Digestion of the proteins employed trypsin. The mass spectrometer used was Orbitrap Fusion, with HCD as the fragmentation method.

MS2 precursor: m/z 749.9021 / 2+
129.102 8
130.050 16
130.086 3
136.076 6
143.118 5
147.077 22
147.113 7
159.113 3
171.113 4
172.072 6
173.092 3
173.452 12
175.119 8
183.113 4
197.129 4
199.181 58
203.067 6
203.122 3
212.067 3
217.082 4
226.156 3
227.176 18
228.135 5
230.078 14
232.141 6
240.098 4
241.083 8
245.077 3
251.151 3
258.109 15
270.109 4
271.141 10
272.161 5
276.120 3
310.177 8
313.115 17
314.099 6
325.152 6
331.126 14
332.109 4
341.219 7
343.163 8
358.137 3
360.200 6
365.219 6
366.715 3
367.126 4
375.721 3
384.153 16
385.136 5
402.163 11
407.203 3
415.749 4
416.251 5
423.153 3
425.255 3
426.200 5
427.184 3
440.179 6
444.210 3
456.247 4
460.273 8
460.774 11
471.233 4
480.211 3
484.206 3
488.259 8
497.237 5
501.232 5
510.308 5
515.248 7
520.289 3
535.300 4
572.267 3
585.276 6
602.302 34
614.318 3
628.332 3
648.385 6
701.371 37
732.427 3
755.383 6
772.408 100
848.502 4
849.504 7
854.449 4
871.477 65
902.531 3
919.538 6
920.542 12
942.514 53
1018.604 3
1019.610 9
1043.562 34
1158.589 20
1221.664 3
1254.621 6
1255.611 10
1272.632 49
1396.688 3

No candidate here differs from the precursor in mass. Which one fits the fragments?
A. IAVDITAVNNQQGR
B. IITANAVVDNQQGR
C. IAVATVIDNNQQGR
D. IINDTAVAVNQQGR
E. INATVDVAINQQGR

D, IINDTAVAVNQQGR. The b and y ions that match come to 5 for A, 7 for B, 5 for C, 16 for D and 7 for E.

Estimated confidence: 99%
Fragment matches:
| m/z | ion |
|---|---|
| 143.12 | AV-CO internal |
| 171.11 | AV internal |
| 173.09 | TA internal |
| 175.12 | y_1 |
| 199.18 | a_2 |
| 217.08 | DT internal |
| 227.18 | b_2 |
| 228.14 | IN internal |
| 230.08 | ND internal |
| 232.14 | y_2 |
| 272.16 | TAV internal |
| 313.12 | NDT-H2O internal |
| 331.13 | NDT internal |
| 341.22 | b_3 |
| 343.16 | IND internal |
| 360.20 | y_3 |
| 402.16 | NDTA internal |
| 444.21 | INDT internal |
| 456.25 | b_4 |
| 471.23 | y_4-NH3 |
| 488.26 | y_4 |
| 585.28 | y_5-NH3 |
| 602.30 | y_5 |
| 628.33 | b_6 |
| 701.37 | y_6 |
| 755.38 | y_7-NH3 |
| 772.41 | y_7 |
| 854.45 | y_8-NH3 |
| 871.48 | y_8 |
| 942.51 | y_9 |
| 1043.56 | y_10 |
| 1158.59 | y_11 |
| 1254.62 | y_12-H2O |
| 1255.61 | y_12-NH3 |
| 1272.63 | y_12 |
Apparently also in the isolation window: KPTAHITVAVSDEQ/2 at m/z 748.39, with y_1 147.08, b_2 226.16, y_2 276.12, b_5 535.30, b_6 648.39, b_8 848.50, b_9 919.54, b_10 1018.60